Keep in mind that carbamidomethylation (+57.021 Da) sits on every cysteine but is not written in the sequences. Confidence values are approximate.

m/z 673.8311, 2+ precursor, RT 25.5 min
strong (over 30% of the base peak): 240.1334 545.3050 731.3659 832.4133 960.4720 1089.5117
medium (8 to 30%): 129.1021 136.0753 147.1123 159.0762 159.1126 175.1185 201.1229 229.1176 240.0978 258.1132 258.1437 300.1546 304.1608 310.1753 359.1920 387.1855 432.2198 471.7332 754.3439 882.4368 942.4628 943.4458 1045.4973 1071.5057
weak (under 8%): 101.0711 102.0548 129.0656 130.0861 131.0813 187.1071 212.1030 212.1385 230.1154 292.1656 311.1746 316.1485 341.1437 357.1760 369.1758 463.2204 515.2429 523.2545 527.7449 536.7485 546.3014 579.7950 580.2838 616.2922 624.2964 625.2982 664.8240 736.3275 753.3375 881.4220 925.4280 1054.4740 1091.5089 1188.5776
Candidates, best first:
  ASVEQTGELQER, probability 99%
Modified residues: none
Calculated monoisotopic mass: 1345.6474 Da
Mass error: +0.2 ppm
Share of listed intensity explained: 75%
Bond coverage: 9 of 11
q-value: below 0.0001
Observed mass: 1345.648 Da
Order not shown by the fragments: A1-S2, G7-E8
Fragment annotation: y1 175.1185, y2 304.1608, y3 432.2198, y4 545.3050, y6 731.3659, y7 832.4133, y8 960.4720, y9 1089.5117, y10 1188.5776, b2 159.0762, b3 258.1437, b4 387.1855, b5 515.2429, b6 616.2922, y8-H2O 942.4628, y8-NH3 943.4458, y8-H2O 2+ 471.7332, y9-H2O 1071.5057, y9-NH3 2+ 536.7485, b3-H2O 240.1334, b4-H2O 369.1758, a2 131.0813, a4 359.1920, parent-H2O 2+ 664.8240, SV-CO internal 159.1126, SV internal 187.1071, VE-CO internal 201.1229, VE internal 229.1176, SVE internal 316.1485, VEQ internal 357.1760, Q immonium 101.0711, E immonium 102.0548
Likely also present: ADLYKEGQEYK (2+), giving y1 147.1123, b3 300.1546, y2 310.1753, b4 463.2204, y5 624.2964, y6 753.3375

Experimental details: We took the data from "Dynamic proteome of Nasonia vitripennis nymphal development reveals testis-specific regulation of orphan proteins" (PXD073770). Species sampled: Nasonia vitripennis. Protease used: trypsin. Mass spectrometer: Q Exactive HF.